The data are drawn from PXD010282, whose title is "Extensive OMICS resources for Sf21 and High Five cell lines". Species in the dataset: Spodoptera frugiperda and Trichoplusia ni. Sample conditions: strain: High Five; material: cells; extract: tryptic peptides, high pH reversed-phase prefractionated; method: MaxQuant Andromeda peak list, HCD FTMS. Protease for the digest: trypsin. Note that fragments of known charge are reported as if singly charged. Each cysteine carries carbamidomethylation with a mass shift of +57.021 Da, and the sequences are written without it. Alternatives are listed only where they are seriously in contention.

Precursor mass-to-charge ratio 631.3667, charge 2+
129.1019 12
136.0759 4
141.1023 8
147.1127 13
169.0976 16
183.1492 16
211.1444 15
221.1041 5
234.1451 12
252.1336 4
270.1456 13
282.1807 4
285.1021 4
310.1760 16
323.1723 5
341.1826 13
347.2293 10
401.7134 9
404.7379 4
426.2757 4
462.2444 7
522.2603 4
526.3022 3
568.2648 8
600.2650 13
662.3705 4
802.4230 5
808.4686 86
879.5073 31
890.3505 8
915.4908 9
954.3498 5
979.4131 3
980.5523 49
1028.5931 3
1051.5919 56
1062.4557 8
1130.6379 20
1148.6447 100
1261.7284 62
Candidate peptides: {"LPATAPNHLLSK": 0.99}
Chemical formula: C57H96N16O16
Calculated mass: 1260.7190 Da
Error: -0.1 ppm
Share of listed intensity explained: 85%
Protein match: Uncharacterized protein LOC113496472 (LOC113496472, A0A7E5VT48)
Protein positions: 22-33
Measured neutral mass: 1260.719 Da
Residues whose order the peaks leave open: P6-H8
Peak assignments: 129.1019 -> y1-H2O | 141.1023 -> int PA-CO | 147.1127 -> y1 | 169.0976 -> int PA | 183.1492 -> a2 | 211.1444 -> b2 | 234.1451 -> y2 | 252.1336 -> int PAT-H2O | 270.1456 -> int PAT | 282.1807 -> b3 | 341.1826 -> int PATA | 347.2293 -> y3 | 401.7134 -> b8++ | 404.7379 -> y7++ | 462.2444 -> int PNHL | 526.3022 -> y10++ | 802.4230 -> b8 | 808.4686 -> y7 | 879.5073 -> y8 | 980.5523 -> y9 | 1028.5931 -> b10 | 1051.5919 -> y10 | 1130.6379 -> y11-H2O | 1148.6447 -> y11 | 1261.7284 -> parent